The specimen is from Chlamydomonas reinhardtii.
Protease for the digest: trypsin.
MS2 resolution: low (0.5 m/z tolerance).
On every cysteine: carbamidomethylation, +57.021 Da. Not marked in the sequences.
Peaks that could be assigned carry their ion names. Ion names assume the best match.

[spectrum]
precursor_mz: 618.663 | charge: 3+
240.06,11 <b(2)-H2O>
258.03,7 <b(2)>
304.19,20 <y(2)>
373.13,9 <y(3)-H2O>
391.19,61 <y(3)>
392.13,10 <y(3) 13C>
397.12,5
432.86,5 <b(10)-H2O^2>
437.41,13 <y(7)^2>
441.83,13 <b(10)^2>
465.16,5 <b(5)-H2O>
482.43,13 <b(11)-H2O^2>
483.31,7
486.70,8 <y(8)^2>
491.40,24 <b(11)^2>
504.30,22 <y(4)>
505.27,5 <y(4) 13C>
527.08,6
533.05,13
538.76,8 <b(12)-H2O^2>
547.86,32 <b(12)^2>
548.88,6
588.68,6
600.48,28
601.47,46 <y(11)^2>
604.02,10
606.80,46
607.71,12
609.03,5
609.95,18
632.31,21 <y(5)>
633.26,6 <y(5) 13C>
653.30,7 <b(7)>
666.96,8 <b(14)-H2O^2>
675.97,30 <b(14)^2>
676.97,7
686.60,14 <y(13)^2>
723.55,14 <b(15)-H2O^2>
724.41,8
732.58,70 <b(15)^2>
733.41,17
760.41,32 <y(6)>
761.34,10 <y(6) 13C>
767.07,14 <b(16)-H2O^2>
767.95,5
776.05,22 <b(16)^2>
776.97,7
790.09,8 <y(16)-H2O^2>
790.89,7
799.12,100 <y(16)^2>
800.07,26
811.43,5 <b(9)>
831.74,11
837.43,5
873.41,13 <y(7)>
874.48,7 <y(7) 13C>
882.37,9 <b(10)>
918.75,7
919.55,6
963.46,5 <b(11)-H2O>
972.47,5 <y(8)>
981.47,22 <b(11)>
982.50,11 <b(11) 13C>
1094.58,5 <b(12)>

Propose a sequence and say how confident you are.
EQPGAGLSAAVLQQLSER (confidence 0.99)